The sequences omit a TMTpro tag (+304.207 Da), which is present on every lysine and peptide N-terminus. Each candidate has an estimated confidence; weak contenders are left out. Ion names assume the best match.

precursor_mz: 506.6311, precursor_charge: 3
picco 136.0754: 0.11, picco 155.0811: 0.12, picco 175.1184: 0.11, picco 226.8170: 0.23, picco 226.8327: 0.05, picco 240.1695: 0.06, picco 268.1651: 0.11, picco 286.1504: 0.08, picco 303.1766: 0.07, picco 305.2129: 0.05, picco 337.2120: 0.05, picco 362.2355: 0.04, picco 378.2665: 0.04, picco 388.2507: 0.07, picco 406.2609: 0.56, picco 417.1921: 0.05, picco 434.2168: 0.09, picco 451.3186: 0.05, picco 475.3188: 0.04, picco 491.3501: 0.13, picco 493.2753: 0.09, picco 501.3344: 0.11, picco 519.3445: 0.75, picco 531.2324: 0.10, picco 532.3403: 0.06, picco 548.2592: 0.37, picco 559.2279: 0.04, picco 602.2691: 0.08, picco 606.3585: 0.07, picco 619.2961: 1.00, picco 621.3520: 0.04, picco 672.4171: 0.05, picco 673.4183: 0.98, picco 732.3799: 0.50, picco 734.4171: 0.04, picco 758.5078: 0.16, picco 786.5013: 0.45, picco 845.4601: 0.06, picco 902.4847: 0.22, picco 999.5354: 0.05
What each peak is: int(PG) 155.0811, y1 175.1184, int(IPG) 268.1651, y2-NH3 286.1504, y2 303.1766, tag ion 305.2129, a1 378.2665, b1 406.2609, y3-NH3 417.1921, y3 434.2168, a2 491.3501, b2-H2O 501.3344, b2 519.3445, y4-NH3 531.2324, y4 548.2592, y5-NH3 602.2691, y5 619.2961, b4 673.4183, y6 732.3799, a5 758.5078, b5 786.5013, y7 845.4601, y8 902.4847, y9 999.5354
Best candidate: TIPGLIANMQR
How sure: 99%
PTMs: only the fixed ones; Molecular formula: C60[13C]7H117N17[15N]2O18S; Calculated mass: 1516.8720 Da; Share of listed intensity explained: 85%; Backbone bonds with an ion: 10 of 10

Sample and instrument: The digestion used trypsin. Source instrument: Orbitrap Fusion Lumos.